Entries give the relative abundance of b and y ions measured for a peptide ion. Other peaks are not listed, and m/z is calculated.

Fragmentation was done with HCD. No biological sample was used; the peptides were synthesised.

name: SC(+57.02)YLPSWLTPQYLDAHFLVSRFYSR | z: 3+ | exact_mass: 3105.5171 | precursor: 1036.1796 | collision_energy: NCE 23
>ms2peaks
248.07 | 0.14 b2
411.13 | 0.48 b3
524.22 | 0.18 b4
621.27 | 0.01 b5
691.87 | 0.01 y11^2
749.38 | 0.07 y12^2
894.38 | 0.03 b7
1000.01 | 0.18 y16^2
1007.47 | 0.03 b8
1050.54 | 0.17 y17^2
1107.08 | 0.15 y18^2
1200.12 | 0.06 y19^2
1243.63 | 0.07 y20^2
1292.16 | 1.00 y21^2
1348.70 | 0.04 y22^2
1382.73 | 0.01 y11
1430.23 | 0.04 y23^2

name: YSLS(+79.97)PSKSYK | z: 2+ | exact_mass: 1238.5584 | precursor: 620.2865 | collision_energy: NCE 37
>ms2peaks
147.11 | 0.46 y1
251.10 | 0.45 b2
310.18 | 0.18 y2
355.20 | 0.08 y6^2
397.21 | 0.37 y3
438.70 | 0.02 y7^2
525.30 | 0.20 y4
538.75 | 0.03 y9^2
612.34 | 0.20 y5
709.39 | 1.00 y6
876.39 | 0.07 y7
1076.50 | 0.03 y9

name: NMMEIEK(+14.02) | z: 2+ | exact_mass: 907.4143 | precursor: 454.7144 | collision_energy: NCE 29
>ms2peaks
161.13 | 0.11 y1
246.09 | 0.13 b2
290.17 | 0.11 y2
377.13 | 0.05 b3
403.26 | 0.18 y3
532.30 | 0.44 y4
663.34 | 1.00 y5
794.38 | 0.09 y6

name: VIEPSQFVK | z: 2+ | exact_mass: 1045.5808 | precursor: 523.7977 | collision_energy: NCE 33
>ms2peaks
147.11 | 0.27 y1
213.16 | 0.51 b2
246.18 | 0.04 y2
342.20 | 0.05 b3
353.20 | 0.10 y6^2
393.25 | 0.14 y3
521.31 | 0.07 y4
608.34 | 0.15 y5
705.39 | 1.00 y6
834.44 | 0.57 y7
947.52 | 0.10 y8

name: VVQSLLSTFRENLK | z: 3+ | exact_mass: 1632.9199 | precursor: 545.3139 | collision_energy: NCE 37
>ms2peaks
147.11 | 0.34 y1
199.14 | 0.43 b2
260.20 | 0.13 y2
327.20 | 0.05 b3
374.24 | 0.06 y3
403.73 | 0.01 y6^2
454.25 | 0.07 y7^2
497.77 | 0.35 y8^2
503.28 | 0.05 y4
554.31 | 0.38 y9^2
610.85 | 0.13 y10^2
654.37 | 0.28 y11^2
659.38 | 0.10 y5
718.40 | 0.12 y12^2
767.93 | 0.03 y13^2
806.45 | 0.20 y6
907.50 | 0.32 y7
994.53 | 1.00 y8
1107.62 | 0.52 y9
1220.70 | 0.17 y10
1307.73 | 0.15 y11

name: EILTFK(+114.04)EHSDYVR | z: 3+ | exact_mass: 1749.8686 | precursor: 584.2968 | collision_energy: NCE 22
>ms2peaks
175.12 | 0.01 y1
243.13 | 0.17 b2
356.22 | 0.04 b3
388.69 | 0.02 y6^2
437.25 | 0.02 y3
453.21 | 0.04 y7^2
457.27 | 0.02 b4
574.28 | 0.20 y8^2
604.33 | 0.01 b5
639.31 | 0.03 y5
647.81 | 0.52 y9^2
698.34 | 0.96 y10^2
754.88 | 1.00 y11^2
905.41 | 0.01 y7

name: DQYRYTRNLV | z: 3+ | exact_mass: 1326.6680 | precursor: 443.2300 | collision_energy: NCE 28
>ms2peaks
118.09 | 0.27 y1
231.17 | 0.05 y2
244.09 | 0.10 b2
461.27 | 0.11 y7^2
492.24 | 0.03 b7^2
501.31 | 0.04 y4
542.80 | 1.00 y8^2
549.26 | 0.19 b8^2
563.26 | 0.02 b4
602.36 | 0.03 y5
605.80 | 0.17 b9^2
606.83 | 0.10 y9^2
765.43 | 0.04 y6

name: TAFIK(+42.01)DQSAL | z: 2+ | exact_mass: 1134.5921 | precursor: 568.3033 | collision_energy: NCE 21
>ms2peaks
132.10 | 1.00 y1
173.09 | 0.34 b2
203.14 | 0.69 y2
290.17 | 0.24 y3
320.16 | 0.43 b3
423.72 | 0.25 b7^2
433.24 | 0.26 b4
467.24 | 0.53 b8^2
502.76 | 0.18 b9^2
533.26 | 0.38 y5
603.35 | 0.55 b5
703.36 | 0.38 y6
718.38 | 0.18 b6
816.45 | 0.07 y7
846.44 | 0.36 b7
933.47 | 0.64 b8
1004.50 | 0.63 b9